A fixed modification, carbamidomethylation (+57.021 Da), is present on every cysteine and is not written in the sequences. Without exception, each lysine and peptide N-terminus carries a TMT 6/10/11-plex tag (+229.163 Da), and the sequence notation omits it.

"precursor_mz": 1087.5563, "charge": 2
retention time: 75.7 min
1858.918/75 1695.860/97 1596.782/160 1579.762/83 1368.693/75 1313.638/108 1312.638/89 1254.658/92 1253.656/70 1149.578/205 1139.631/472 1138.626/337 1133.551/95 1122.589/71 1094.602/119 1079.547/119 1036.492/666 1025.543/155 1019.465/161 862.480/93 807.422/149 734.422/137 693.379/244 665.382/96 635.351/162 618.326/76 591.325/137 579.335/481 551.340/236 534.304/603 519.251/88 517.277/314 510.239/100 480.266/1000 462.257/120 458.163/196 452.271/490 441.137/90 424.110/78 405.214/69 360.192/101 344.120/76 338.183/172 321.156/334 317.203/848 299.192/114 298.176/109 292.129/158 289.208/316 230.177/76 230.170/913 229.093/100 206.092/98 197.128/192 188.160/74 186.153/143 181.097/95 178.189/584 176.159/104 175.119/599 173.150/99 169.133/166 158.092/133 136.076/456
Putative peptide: SYVNNNDIYQVTPVYR (0.99)
Chemical formula: C95[13C]4H149N24[15N]O30
Calculated mass: 2173.1007 Da
Precursor mass error: -1.2 ppm
Bond coverage: 14 of 15
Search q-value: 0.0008
Protein's organism: Homo sapiens
Precursor neutral mass: 2173.098 Da
Explained peaks: 175.119 is y1; 338.183 is y2; 534.304 is y4; 635.351 is y5; 734.422 is y6; 862.480 is y7; 1025.543 is y8; 1138.626 is y9; 1253.656 is y10; 317.203 is b1; 480.266 is b2; 579.335 is b3; 693.379 is b4; 807.422 is b5; 1036.492 is b7; 1149.578 is b8; 1312.638 is b9; 158.092 is y1-17; 321.156 is y2-17; 517.277 is y4-17; 618.326 is y5-17; 462.257 is b2-18; 1019.465 is b7-17; 289.208 is a1; 452.271 is a2; 551.340 is a3; 665.382 is a4; 169.133 is PV-28 internal; 197.128 is PV internal; 229.093 is NN internal; 292.129 is YQ internal; 298.176 is VTP internal; 344.120 is NND internal; 360.192 is PVY internal; 405.214 is IYQ internal; 458.163 is NNND internal; 136.076 is Y immonium; 230.170 is cleaved tag; 1139.631 is y9 isotope; 1254.658 is y10 isotope; 1313.638 is b9 isotope

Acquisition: The sample comes from Homo sapiens. Digestion was done with trypsin. Note that the data were acquired on Q Exactive with HCD fragmentation.